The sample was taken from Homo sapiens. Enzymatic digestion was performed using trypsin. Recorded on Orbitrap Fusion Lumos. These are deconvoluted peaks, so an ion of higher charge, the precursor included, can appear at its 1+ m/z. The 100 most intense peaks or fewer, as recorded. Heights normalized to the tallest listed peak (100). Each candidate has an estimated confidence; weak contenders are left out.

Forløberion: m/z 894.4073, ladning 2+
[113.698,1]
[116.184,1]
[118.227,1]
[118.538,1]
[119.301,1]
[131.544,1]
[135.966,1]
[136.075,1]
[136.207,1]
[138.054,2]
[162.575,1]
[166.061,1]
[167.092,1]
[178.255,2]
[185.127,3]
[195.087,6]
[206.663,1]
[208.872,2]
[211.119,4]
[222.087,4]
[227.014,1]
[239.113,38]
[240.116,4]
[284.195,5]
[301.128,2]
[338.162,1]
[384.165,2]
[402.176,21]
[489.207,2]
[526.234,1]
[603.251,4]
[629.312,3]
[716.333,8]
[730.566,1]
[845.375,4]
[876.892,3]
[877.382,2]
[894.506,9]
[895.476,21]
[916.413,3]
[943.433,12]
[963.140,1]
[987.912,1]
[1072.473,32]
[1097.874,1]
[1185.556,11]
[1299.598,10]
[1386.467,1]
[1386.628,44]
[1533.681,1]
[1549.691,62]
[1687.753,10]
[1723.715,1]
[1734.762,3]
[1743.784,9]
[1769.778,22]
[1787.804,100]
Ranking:
1. THYSNIEANESEEVR(+10.01), very high
Formula: C67[13C]6H112N18[15N]4O30; Calculated monoisotopic mass: 1786.7997 Da; Error: +0.2 ppm; Matched intensity: 76%; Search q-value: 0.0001; From protein: Calpain small subunit 1 (CAPNS1, P04632); Protein's organism: Homo sapiens; Neutral mass: 1786.800 Da
Identified fragments: 136.075 -> immonium Y; 185.127 -> y1; 211.119 -> a2; 239.113 -> b2; 240.116 -> b2 isotope; 284.195 -> y2; 301.128 -> internal HY; 384.165 -> b3-H2O; 402.176 -> b3; 489.207 -> b4; 603.251 -> b5; 629.312 -> y5; 716.333 -> b6; 845.375 -> b7; 916.413 -> b8; 943.433 -> y8; 1072.473 -> y9; 1185.556 -> y10; 1299.598 -> y11; 1386.628 -> y12; 1549.691 -> y13; 1787.804 -> precursor